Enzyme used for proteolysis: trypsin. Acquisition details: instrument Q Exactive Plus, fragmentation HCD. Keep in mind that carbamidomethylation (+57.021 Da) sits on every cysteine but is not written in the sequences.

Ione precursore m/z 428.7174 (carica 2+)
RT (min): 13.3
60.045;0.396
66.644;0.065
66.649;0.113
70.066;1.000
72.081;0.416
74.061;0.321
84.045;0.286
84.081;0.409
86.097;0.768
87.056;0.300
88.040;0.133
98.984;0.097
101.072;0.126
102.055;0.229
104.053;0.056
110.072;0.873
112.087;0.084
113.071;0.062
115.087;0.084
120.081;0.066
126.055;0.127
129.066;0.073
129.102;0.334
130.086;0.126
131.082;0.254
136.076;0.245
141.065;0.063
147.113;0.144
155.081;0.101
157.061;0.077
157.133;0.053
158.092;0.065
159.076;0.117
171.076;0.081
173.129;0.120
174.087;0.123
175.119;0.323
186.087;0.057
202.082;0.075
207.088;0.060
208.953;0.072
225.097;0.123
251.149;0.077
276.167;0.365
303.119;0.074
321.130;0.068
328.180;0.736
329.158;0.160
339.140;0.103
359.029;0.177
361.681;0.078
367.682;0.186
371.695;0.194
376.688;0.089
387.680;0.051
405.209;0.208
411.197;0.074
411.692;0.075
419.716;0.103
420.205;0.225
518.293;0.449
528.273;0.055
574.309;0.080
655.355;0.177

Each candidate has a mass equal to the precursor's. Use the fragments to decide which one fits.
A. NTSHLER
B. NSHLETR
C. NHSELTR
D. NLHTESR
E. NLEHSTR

Answer: B, NSHLETR.

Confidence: 99%
Peak identities:
- imm. S, 60.045
- imm. T, 74.061
- imm. E-H2O, 84.045
- imm. L/I, 86.097
- a1, 87.056
- imm. E, 102.055
- imm. H, 110.072
- imm. R-NH3, 112.087
- y1-NH3, 158.092
- a2, 174.087
- y1, 175.119
- b2, 202.082
- SH-H2O internal, 207.088
- SH internal, 225.097
- HL internal, 251.149
- y2, 276.167
- b3-H2O, 321.130
- y5²⁺, 328.180
- b3, 339.140
- y6²⁺, 371.695
- y3, 405.209
- prec-H2O²⁺, 419.716
- prec-NH3²⁺, 420.205
- y4, 518.293
- y5, 655.355